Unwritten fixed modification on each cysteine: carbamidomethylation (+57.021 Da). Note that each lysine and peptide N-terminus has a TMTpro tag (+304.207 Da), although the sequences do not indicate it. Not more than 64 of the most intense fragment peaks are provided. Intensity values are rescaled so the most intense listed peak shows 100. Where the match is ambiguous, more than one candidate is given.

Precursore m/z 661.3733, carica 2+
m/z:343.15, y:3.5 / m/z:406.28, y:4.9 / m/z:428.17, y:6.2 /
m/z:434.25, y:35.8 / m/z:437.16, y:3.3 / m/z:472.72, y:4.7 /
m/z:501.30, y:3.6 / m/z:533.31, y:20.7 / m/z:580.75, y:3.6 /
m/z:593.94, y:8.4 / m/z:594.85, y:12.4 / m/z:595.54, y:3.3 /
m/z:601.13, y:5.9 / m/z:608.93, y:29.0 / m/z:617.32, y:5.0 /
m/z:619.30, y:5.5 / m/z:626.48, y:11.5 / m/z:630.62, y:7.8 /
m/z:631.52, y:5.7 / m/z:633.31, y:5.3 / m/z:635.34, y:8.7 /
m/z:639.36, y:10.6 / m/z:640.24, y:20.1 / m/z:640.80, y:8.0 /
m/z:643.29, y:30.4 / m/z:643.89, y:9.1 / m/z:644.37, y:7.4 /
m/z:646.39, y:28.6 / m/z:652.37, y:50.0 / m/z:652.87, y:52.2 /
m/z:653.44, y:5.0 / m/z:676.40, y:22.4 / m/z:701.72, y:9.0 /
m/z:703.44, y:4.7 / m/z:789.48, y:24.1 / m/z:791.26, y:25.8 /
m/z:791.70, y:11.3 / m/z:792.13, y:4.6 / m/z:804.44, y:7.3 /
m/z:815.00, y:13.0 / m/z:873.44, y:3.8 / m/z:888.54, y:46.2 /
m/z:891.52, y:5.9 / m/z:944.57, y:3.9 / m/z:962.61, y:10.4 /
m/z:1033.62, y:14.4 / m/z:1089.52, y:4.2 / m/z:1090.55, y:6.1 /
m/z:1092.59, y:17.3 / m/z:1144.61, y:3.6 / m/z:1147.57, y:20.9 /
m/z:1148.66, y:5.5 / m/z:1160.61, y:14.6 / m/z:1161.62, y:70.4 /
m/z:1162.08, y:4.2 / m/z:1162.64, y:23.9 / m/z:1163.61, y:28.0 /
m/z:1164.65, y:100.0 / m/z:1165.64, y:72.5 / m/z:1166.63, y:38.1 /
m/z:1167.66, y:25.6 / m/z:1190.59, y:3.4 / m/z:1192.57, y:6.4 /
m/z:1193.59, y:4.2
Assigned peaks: 652.37 is prec-H2O++ | 888.54 is y9 | 434.25 is b1 | 646.39 is b3 | 789.48 is y8 | 676.40 is y7 | 1147.57 is b9 | 533.31 is b2 | 1033.62 is b8 | 962.61 is b7 | 804.44 is b5 | 891.52 is b6 | 1148.66 is b9 iso1 | 619.30 is y6 | 406.28 is a1 | 703.44 is b4 | 944.57 is b7-H2O | 873.44 is b6-H2O | 501.30 is y5-NH3 | 343.15 is y3-NH3
Rank 1: EVLGTSAANR (99%)
Calculated monoisotopic mass: 1320.7322 Da
Precursor error: -0.1 ppm
Matched intensity: 30%
Backbone bonds with an ion: 9 of 9
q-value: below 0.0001
Observed mass: 1320.732 Da
Order taken from the database: none

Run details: The analysed material came from Streptomyces formicae. The sample: material: whole-cell biomass; medium: SFM agar; time: 5 days growth. The sample was digested using trypsin. The instrument in this experiment was Orbitrap Eclipse; ions were fragmented by CID. Fragments were measured at unit resolution, so match them within 0.5 m/z.